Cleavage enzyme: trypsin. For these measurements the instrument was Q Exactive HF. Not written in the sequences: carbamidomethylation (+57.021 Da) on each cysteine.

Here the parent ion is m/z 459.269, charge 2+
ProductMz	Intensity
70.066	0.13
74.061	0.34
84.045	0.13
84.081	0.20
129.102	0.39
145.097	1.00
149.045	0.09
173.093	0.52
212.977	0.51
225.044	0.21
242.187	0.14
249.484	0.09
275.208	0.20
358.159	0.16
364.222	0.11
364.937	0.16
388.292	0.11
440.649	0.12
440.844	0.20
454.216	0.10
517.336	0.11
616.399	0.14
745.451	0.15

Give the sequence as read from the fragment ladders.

A precursor at m/z 459.269 with charge 2+ means a neutral mass of 916.523 Da.

y ladder, starting at 19.018 for water plus a proton, read from the C-terminus:
y2 275.208: +256.190 = tentatively K + K
y3 388.292: +113.084 = L/I
y4 517.336: +129.044 = E
y5 616.399: +99.063 = V
y6 745.451: +129.052 = E
Delta (MH+ - last y): 172.08 = a gap that fits A + T (order open)

These singly charged ions give only part of the sequence: [172.08]EVEL[256.190]. Any L could be I.

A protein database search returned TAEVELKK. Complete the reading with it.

- TA: calculated 172.085, observed 172.08
- KK: calculated 256.190, observed 256.190
Total: 916.523 Da calculated, 916.523 Da from the precursor.

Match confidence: 99%
What each peak is: 145.097 a2, 173.093 b2, 129.102 y1-18, 74.061 a1, 275.208 y2, 84.081 imm K-17, 358.159 EVE internal, 745.451 y6, 616.399 y5, 242.187 LK internal, 84.045 imm E-18, 364.222 y6-18^2, 388.292 y3, 517.336 y4